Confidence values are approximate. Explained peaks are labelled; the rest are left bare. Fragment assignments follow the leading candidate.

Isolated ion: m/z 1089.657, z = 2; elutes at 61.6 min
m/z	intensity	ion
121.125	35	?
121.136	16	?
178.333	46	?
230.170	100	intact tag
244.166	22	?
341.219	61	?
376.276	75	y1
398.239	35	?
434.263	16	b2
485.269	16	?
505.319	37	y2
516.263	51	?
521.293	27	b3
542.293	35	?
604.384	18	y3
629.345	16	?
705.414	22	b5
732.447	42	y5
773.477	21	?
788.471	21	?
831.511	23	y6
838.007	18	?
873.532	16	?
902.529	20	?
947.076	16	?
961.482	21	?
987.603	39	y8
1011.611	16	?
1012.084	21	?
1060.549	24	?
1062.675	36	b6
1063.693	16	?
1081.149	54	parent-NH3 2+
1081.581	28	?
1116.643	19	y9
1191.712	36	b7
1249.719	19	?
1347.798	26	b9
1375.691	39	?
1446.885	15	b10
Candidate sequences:
#1 [TMT6plex]-GFSIAK[TMT6plex]EGVVGAVEK[TMT6plex] 99%
Chemical formula: C91[13C]12H171N20[15N]3O27; Theoretical neutral mass: 2177.3028 Da; Explained intensity: 48%; Bonds covered: 10 of 14; From protein: Gamma-synuclein (SNCG, O76070); Residues whose order the peaks leave open: G1-F2, I4-A5, G8-V9, G11-A12

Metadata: Organism: Homo sapiens. Sample details: material: cultured cells. Enzymatic digestion was performed using trypsin. Data were collected with HCD fragmentation on Orbitrap Fusion Lumos.